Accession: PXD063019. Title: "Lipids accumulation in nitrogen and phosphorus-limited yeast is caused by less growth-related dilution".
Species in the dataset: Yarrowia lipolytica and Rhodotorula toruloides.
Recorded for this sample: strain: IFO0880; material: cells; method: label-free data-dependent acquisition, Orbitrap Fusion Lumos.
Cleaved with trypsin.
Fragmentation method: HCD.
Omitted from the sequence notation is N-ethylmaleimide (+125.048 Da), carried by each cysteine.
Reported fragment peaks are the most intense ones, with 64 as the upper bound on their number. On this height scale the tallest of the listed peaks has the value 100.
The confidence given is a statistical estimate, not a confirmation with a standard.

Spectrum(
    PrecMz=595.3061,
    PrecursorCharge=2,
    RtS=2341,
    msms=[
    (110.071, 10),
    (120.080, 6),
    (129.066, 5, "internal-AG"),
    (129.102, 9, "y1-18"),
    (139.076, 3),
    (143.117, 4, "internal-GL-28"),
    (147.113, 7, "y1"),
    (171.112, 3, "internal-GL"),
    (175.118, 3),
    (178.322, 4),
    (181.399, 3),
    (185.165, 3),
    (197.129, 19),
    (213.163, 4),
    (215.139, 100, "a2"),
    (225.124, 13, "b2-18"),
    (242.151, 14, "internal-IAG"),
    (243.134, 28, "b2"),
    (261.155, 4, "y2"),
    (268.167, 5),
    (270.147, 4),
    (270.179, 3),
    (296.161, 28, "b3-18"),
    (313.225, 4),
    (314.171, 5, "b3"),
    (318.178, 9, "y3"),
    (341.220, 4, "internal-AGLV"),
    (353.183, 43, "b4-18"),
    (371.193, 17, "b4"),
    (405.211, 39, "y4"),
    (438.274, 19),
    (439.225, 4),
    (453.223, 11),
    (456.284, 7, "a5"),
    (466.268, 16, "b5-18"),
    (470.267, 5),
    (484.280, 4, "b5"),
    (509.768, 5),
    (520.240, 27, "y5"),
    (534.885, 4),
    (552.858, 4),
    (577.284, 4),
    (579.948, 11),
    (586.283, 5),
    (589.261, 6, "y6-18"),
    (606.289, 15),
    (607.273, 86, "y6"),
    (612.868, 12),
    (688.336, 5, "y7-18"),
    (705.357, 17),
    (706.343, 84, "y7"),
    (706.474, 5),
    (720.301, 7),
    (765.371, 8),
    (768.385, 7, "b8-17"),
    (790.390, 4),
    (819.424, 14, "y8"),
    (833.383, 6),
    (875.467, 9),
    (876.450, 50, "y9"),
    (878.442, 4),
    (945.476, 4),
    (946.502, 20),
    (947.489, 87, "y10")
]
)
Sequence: EIAGLVSN(+0.98)SGNK
P(correct): 99%
Mods: deamidation on N8 | Molecular formula: C49H84N14O20 | Theoretical neutral mass: 1188.5986 Da | Mass error: -0.8 ppm | Explained intensity: 74% | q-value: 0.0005 | Observed mass: 1188.598 Da